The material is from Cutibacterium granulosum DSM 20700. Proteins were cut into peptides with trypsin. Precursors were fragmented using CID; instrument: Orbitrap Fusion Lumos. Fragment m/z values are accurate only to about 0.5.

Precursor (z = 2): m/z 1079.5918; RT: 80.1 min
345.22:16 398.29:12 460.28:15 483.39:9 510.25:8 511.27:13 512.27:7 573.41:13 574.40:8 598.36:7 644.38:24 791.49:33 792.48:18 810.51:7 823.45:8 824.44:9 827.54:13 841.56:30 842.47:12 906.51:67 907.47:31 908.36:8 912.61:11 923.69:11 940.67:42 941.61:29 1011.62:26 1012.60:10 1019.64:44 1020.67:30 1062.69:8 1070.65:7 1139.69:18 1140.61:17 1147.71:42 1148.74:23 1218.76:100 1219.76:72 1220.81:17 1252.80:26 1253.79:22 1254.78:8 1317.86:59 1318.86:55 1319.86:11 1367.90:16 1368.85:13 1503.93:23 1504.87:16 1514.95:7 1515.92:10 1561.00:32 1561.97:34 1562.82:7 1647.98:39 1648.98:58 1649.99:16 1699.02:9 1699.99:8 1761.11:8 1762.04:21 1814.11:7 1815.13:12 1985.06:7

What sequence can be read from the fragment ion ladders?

Precursor: m/z 1079.5918; charge: 2+; neutral mass: 2157.169 Da.

y ions, from the C-terminus, starting at water plus a proton (19.018):
y 345.22: +326.20 = maybe Y + Y
y 460.28: +115.06 = D
y 573.41: +113.13 = L/I
y 644.38: +70.97 = A
y 791.49: +147.11 = F
y 906.51: +115.02 = D
y 1019.64: +113.13 = L/I
y 1147.71: +128.07 = K/Q
y 1218.76: +71.05 = A
y 1317.86: +99.10 = V
y 1503.93: +186.07 = W
y 1561.00: +57.07 = G
y 1647.98: +86.98 = S
y 1761.11: +113.13 = L/I
Gap from the last y ion to MH+: 397.07 = a gap of unknown composition

b series, read from the N-terminus, beginning at a proton (1.007):
b 398.29: +397.28 = a gap of unknown composition
b 511.27: +112.98 = L/I
b 598.36: +87.09 = S
b 841.56: +243.20 = possibly D + K/Q, or E + N, or G + W, or R + S
b 940.67: +99.11 = V
b 1011.62: +70.95 = A
b 1139.69: +128.07 = K/Q
b 1252.80: +113.11 = L/I
b 1367.90: +115.10 = D
b 1514.95: +147.05 = F
b 1699.02: +184.07 = possibly A + L/I, or P + S
b 1814.11: +115.09 = D
Last b ion to MH+ minus water: 326.06 = maybe Y + Y

These steps get as far as <397.28>LSGWVA(K/Q)LDFALD<326.20>, leaving the gaps open. L = Leu or Ile.

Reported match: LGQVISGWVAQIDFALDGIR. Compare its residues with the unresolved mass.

- LGQV: calculated 397.233, observed 397.28
- GIR: calculated 326.207, observed 326.20
Its calculated mass is 2157.158 Da, and the precursor gives 2157.169.

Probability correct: 99%
Identified fragments: y11 (1218.76), y11 isotope (1219.76), y8 (906.51), y12 (1317.86), y12 isotope (1318.86), y9 (1019.64), b9 (940.67), y10 (1147.71), y15 (1647.98), y14 isotope (1561.97), y7 (791.49), y14 (1561.00), y8 isotope (907.47), b8 (841.56), y9 isotope (1020.67), b9 isotope (941.61), b12 (1252.80), b10 (1011.62), y6 (644.38), y10 isotope (1148.74), y13 (1503.93), b12 isotope (1253.79), b11 (1139.69), y7 isotope (792.48), y3 (345.22), y13 isotope (1504.87), b13 (1367.90), y4 (460.28), y5 (573.41), b5 (511.27), b13 isotope (1368.85), b8 isotope (842.47), b4 (398.29), a9 (912.61), b9-NH3 (923.69), b10 isotope (1012.60), b8-NH3 or y15++ (824.44), b16 (1699.02), a5 (483.39), b16 isotope (1699.99), y16 (1761.11), b8-H2O (823.45), precursor-H2O++ (1070.65), b14 (1514.95), b6 (598.36), b17 (1814.11)